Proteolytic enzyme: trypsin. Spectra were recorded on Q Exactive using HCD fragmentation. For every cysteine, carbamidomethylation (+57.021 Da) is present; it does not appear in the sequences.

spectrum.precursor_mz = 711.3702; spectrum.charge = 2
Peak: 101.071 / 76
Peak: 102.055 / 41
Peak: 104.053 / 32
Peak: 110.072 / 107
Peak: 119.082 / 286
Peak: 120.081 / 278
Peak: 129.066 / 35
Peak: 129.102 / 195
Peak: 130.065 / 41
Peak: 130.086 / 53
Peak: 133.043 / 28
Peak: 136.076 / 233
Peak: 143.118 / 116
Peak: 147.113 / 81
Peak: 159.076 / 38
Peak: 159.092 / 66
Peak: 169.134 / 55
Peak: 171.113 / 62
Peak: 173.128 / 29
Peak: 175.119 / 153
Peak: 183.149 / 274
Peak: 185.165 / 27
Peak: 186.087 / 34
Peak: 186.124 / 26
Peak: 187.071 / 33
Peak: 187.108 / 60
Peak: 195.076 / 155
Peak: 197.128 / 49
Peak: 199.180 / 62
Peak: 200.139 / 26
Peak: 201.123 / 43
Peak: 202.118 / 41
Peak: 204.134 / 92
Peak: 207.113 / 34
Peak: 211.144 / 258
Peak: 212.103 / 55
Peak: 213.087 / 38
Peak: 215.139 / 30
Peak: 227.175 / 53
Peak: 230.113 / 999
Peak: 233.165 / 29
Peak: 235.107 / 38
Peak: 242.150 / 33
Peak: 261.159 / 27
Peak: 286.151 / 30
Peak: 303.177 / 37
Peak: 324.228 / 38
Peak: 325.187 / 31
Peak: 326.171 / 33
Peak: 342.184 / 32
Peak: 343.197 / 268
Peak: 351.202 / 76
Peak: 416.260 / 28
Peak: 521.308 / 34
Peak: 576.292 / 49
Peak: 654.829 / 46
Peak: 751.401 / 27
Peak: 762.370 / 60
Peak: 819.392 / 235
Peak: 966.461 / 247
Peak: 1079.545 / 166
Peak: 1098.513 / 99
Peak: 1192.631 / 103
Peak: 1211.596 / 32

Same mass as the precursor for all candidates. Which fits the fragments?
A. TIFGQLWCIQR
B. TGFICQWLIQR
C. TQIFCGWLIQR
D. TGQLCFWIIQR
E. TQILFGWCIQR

Option E: TQILFGWCIQR. Totals of matched b and y ions: 6 for A, 4 for B, 7 for C, 4 for D and 11 for E.

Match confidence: 0.99
Matched peaks: y1 (175.119), y2 (303.177), y3 (416.260), y4 (576.292), y5 (762.370), y6 (819.392), y7 (966.461), y8 (1079.545), y9 (1192.631), b2 (230.113), b3 (343.197), y2-NH3 (286.151), b2-H2O (212.103), b2-NH3 (213.087), b3-H2O (325.187), b3-NH3 (326.171), a2 (202.118), int. IL-CO (199.180), int. IL (227.175), int. LF-CO (233.165), int. QI (242.150), int. LF (261.159), immonium Q (101.071), immonium F (120.081), immonium C(cam) (133.043), immonium W (159.092)
Probably mixed in: IPLMSETEGLFGK/2 at m/z 711.37, with y1 (147.113), y2 (204.134), b2 (211.144), b3 (324.228), y3 (351.202), y5 (521.308), y7 (751.401), y10 (1098.513), y11 (1211.596)